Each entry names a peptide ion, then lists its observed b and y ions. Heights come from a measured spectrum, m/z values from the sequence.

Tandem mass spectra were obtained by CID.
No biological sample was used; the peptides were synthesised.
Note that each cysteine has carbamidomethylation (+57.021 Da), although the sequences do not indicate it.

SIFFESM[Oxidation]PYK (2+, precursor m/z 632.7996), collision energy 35
532.742 / 999 y8++,
1064.476 / 440 y8,
917.407 / 310 y7,
770.339 / 240 y6,
407.229 / 220 y3,
641.296 / 140 y5,
348.192 / 120 b3,
858.370 / 100 b7,
1118.486 / 100 b9,
624.303 / 90 b5,
201.123 / 80 b2,
554.264 / 80 y4,
495.260 / 60 b4,
711.335 / 30 b6,
589.284 / 20 y9++,
459.207 / 10 y7++

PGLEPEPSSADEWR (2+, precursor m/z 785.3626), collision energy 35
1173.517 / 999 y10,
397.208 / 340 b4,
947.422 / 320 y8,
494.261 / 100 b5,
605.268 / 100 y4,
623.304 / 100 b6,
587.262 / 90 y10++,
361.198 / 80 y2,
1080.484 / 80 b11,
490.241 / 70 y3,
268.166 / 60 b3,
1209.527 / 60 b12,
763.337 / 50 y6,
1302.560 / 40 y11,
474.215 / 30 y8++,
720.356 / 30 b7,
1076.464 / 30 y9,
676.305 / 20 y5,
850.369 / 20 y7,
965.457 / 20 b10,
1395.606 / 20 b13,
651.784 / 10 y11++,
708.326 / 10 y12++

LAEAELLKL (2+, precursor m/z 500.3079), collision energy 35
815.487 / 999 y7,
740.419 / 949 b7,
434.761 / 789 b8++,
868.514 / 450 b8,
260.197 / 370 y2,
686.445 / 370 y6,
185.128 / 360 b2,
627.335 / 270 b6,
486.365 / 210 y4,
615.408 / 210 y5,
886.524 / 200 y8,
385.208 / 190 b4,
373.281 / 170 y3,
314.171 / 150 b3,
443.766 / 140 y8++,
514.251 / 130 b5,
343.726 / 50 y6++,
408.247 / 50 y7++,
243.686 / 20 y4++

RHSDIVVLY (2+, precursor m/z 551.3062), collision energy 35
460.769 / 999 b8++,
404.227 / 759 b7++,
807.447 / 549 b7,
295.165 / 220 y2,
808.445 / 200 y7,
708.379 / 180 b6,
920.531 / 110 b8,
354.693 / 80 b6++,
182.081 / 60 y1,
394.234 / 40 y3,
609.310 / 40 b5,
493.302 / 20 y4,
248.617 / 10 b4++,
294.167 / 10 b2,
305.159 / 10 b5++,
496.226 / 10 b4

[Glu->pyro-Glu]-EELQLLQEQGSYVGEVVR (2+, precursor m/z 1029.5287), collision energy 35
1350.665 / 999 y12,
965.505 / 789 y9,
559.320 / 699 y5,
595.309 / 559 b5,
1222.606 / 559 y11,
1463.749 / 500 y13,
708.393 / 440 b6,
658.388 / 340 y6,
1499.738 / 340 b13,
852.949 / 330 y15++,
732.378 / 320 y13++,
1093.564 / 290 y10,
354.166 / 280 b3,
821.452 / 240 y7,
482.225 / 210 b4,
908.484 / 200 y8,
909.491 / 190 y16++,
1150.574 / 180 b10,
373.256 / 150 y3,
1237.606 / 100 b11,
675.836 / 90 y12++,
1883.938 / 90 b17,
836.451 / 70 b7,
502.298 / 60 y4,
788.920 / 60 y14++,
1556.759 / 50 b14,
1576.833 / 50 y14,
1784.870 / 50 b16,
974.013 / 40 y17++,
1400.669 / 40 b12,
1685.802 / 40 b15